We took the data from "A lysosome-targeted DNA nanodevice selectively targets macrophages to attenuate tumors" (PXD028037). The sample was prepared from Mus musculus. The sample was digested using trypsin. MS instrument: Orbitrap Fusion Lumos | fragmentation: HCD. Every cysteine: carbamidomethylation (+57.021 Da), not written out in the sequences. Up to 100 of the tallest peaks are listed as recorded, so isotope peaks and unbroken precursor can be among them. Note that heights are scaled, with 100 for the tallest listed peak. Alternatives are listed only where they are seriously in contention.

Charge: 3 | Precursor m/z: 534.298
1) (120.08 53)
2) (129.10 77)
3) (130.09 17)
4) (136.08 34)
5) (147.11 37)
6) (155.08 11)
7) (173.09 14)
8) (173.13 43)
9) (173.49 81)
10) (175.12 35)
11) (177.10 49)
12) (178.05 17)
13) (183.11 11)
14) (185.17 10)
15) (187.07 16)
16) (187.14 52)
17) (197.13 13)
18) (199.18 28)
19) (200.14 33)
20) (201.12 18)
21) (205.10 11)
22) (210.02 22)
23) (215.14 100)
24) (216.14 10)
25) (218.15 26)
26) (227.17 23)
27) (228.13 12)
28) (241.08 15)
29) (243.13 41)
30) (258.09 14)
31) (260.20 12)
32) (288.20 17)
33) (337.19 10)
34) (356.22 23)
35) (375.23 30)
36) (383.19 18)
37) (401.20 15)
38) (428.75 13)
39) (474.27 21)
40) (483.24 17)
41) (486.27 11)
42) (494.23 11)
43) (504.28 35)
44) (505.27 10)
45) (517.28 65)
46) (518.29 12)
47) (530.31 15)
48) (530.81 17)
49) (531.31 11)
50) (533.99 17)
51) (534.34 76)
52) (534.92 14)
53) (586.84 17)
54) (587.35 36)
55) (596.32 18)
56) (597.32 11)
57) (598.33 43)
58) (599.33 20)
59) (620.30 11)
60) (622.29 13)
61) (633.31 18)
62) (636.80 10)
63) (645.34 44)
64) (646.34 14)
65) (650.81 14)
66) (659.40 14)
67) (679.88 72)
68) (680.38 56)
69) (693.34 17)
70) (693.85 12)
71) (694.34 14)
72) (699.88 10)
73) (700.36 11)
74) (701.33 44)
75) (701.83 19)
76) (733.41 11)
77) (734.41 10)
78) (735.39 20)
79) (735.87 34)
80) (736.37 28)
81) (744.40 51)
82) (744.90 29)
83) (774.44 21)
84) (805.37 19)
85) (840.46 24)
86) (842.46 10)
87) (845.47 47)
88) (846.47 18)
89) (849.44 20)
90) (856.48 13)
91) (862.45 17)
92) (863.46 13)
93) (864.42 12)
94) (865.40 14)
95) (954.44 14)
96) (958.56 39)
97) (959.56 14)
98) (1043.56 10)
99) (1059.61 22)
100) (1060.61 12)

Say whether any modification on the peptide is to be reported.
No modifications to list.

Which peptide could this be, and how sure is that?
LEGELTLADKDVVAK (99%)

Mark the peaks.
y1-H2O = 129.10; y1-NH3 = 130.09; y1 = 147.11; y2-H2O = 200.14; y2-NH3 = 201.12; a2 = 215.14; a2 isotope = 216.14; y2 = 218.15; b2 = 243.13; int. GELT = 401.20; y10 2+ = 530.31; y10 2+ isotope = 530.81; y10 2+ 2nd isotope = 531.31; y11 2+ = 586.84; y6 = 659.40; y13 2+ = 679.88; y13 2+ isotope = 680.38; y14-H2O 2+ = 735.39; y14 2+ = 744.40; y14 2+ isotope = 744.90; y7 = 774.44; y8 = 845.47; y8 isotope = 846.47; y9 = 958.56; y9 isotope = 959.56; y10 = 1059.61; y10 isotope = 1060.61